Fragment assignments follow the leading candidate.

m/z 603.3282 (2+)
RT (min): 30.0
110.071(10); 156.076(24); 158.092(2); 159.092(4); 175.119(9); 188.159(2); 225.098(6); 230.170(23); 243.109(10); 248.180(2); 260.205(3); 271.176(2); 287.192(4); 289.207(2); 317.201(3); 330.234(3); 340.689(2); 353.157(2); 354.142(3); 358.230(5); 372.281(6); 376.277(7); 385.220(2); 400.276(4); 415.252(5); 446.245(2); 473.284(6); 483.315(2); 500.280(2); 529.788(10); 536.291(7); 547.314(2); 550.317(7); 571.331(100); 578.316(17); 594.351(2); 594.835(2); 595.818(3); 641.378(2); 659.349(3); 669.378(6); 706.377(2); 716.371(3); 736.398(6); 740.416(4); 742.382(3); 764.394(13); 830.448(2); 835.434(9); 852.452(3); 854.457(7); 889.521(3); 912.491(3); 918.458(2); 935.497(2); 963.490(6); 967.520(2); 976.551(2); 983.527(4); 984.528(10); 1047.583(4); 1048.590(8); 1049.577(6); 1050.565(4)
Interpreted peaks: 175.119 (y1 +R) | 473.284 (y4 +ANI) | 659.349 (y6 +GE) | 287.192 (b1 +(+229.16)-G) | 400.276 (b2 +L) | 547.314 (b3 +M(+15.99)) | 918.458 (b7) | 158.092 (y1-NH3) | 271.176 (y2-NH3) | 385.220 (y3-NH3) | 742.382 (y7-CH4SO) | 483.315 (b3-CH4SO) | 669.378 (b5-CH4SO) | 740.416 (b6-CH4SO) | 854.457 (b7-CH4SO) | 372.281 (a2) | 571.331 (parent-CH4SO++) | 230.170 (whole tag)
Candidates, best first:
1. (+229.16)-GLM(+15.99)GEANIR (strong, 90%)
PTMs: a TMT 6/10/11-plex tag on the N-terminus and oxidation on M3; Theoretical neutral mass: 1204.6437 Da; Mass error: -1.5 ppm; Explained intensity: 44%; Backbone bonds with an ion: 6 of 8; Order not shown by the fragments: G4-E5, A6-N7

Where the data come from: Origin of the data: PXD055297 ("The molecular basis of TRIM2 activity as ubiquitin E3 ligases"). Organisms in this study: Homo sapiens and Mus musculus. Sample conditions: method: TMT isobaric labelling, high pH reversed-phase fractionation, nanoLC-MS/MS DDA; fraction: fraction 10. The peptides come from proteins digested with trypsin. Fragmentation was done with HCD.